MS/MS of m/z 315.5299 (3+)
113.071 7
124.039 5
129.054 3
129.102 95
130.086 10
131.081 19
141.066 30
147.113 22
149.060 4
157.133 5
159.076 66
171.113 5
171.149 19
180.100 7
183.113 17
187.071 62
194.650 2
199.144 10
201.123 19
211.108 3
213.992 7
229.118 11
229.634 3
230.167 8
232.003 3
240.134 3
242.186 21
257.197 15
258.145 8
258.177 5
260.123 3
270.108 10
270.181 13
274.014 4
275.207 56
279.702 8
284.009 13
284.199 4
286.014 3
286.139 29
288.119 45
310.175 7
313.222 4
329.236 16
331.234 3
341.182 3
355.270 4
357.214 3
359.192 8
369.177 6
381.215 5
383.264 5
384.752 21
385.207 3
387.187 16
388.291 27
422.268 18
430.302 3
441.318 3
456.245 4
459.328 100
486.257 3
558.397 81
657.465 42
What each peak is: {"147.11": "y1 +K", "275.21": "y2 +K", "388.29": "y3 +I", "194.65": "y3 2+", "459.33": "y4 +A", "230.17": "y4 2+", "558.40": "y5 +V", "279.70": "y5 2+", "657.47": "y6 +V", "329.24": "y6 2+", "422.27": "y8 2+ +GE", "159.08": "b2 +TG", "288.12": "b3 +E", "387.19": "b4 +V", "486.26": "b5 +V", "129.10": "y1-H2O", "130.09": "y1-NH3", "257.20": "y2-H2O", "441.32": "y4-H2O", "384.75": "y7-H2O 2+", "141.07": "b2-H2O", "270.11": "b3-H2O", "369.18": "b4-H2O", "131.08": "a2", "260.12": "a3", "359.19": "a4", "171.11": "internal-VA", "171.15": "internal-VV-CO", "187.07": "internal-GE", "199.14": "internal-VV", "201.12": "internal-EV-CO", "211.11": "internal-EV-H2O", "229.12": "internal-EV", "242.19": "internal-IK", "270.18": "internal-VVA", "284.20": "internal-VAI", "286.14": "internal-GEV", "313.22": "internal-AIK", "383.26": "internal-VVAI", "385.21": "internal-GEVV"}
Putative peptide: TGEVVAIKK
Probability correct: 0.70
Close rivals: TGEVVALKK (0.30)
Neutral mass: 943.568 Da

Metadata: The analysed material came from Homo sapiens. The digest was prepared with trypsin. Peptides were fragmented with HCD.